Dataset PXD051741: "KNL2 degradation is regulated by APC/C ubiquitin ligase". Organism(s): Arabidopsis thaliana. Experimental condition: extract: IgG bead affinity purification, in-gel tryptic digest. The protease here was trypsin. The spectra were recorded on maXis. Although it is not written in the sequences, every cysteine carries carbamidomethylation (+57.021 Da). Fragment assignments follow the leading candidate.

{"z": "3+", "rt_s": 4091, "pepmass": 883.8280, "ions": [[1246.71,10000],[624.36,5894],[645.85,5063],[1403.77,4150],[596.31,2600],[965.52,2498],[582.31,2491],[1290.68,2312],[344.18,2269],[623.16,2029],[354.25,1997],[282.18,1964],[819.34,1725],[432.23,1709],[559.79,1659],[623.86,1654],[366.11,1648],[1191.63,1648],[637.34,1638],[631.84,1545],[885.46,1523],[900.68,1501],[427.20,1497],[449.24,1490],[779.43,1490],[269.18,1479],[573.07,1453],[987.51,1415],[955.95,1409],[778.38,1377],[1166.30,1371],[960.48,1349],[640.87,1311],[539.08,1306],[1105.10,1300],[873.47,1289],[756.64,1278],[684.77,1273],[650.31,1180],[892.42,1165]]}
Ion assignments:
* 1246.71 = y11
* 645.85 = b12++
* 1403.77 = b13
* 596.31 = b11++
* 965.52 = y8
* 1290.68 = b12
* 282.18 = int(IPA)
* 623.86 = y11++
* 1191.63 = b11
* 637.34 = b12-NH3++
* 778.38 = b7
Call: DLPLMHAVSNLVIPALVDQLYSLK
Confidence in the match: tentative
Neutral mass: 2648.462 Da